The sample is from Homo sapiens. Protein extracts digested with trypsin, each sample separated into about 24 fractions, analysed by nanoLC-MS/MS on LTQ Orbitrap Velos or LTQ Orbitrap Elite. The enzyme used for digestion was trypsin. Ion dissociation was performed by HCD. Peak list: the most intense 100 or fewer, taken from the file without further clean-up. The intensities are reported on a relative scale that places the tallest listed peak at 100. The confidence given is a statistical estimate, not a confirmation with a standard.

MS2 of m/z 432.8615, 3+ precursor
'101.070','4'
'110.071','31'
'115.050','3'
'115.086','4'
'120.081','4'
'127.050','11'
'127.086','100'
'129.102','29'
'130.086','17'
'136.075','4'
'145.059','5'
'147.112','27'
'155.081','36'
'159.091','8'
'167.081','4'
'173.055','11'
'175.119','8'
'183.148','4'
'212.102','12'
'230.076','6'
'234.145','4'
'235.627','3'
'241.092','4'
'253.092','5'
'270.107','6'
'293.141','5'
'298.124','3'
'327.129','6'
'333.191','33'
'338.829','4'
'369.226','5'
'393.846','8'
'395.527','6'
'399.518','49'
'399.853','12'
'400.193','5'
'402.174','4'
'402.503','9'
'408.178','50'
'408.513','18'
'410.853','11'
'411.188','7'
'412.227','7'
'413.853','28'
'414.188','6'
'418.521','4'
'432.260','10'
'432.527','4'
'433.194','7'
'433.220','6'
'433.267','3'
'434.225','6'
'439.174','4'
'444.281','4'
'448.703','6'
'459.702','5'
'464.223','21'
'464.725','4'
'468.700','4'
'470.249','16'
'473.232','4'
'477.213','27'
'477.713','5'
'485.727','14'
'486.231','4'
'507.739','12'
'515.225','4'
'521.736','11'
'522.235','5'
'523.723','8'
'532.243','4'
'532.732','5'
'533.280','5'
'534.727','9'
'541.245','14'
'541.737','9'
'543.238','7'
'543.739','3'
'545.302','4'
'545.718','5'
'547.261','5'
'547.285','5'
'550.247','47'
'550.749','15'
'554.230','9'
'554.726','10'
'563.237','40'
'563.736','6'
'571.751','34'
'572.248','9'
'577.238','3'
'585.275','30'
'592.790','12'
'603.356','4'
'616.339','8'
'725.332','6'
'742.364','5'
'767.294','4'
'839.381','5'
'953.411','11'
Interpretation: GPGDGGNR[Deamidated]DHWK
Assignment confidence: probable
Other possibilities: GPGDGGN[Deamidated]RDHWK (outside chance)
Same sequence; the site is what is uncertain.
Formula: C54H77N19O19; Monoisotopic mass: 1295.5643 Da; Precursor error: -1.3 ppm; Protein: Eukaryotic translation initiation factor 4B (EIF4B, P23588); Order not shown by the fragments: G5-N7
Peak annotations for the leading candidate: 147.112 y1, 333.191 y2, 470.249 y3, 235.627 y3(2+), 585.275 y4, 293.141 y4(2+), 742.364 y5, 485.727 y8(2+), 543.238 y9(2+), 571.751 y10(2+), 413.853 y11(3+), 155.081 b2, 212.102 b3, 327.129 b4, 129.102 y1-18, 130.086 y1-17, 725.332 y5-17, 839.381 y6-17, 448.703 y7-17(2+), 953.411 y8-17, 477.213 y8-17(2+), 534.727 y9-17(2+), 563.237 y10-17(2+), 127.086 a2, 115.050 int. GG, 145.059 int. GD-28, 173.055 int. GD, 230.076 int. GDG, 253.092 int. DH, 270.107 int. PGD, 439.174 int. DHW, 110.071 imm H, 159.091 imm W, 414.188 y11(3+)+i, 477.713 y8-17(2+)+i, 486.231 y8(2+)+i, 543.739 y9(2+)+i, 563.736 y10-17(2+)+i, 572.248 y10(2+)+i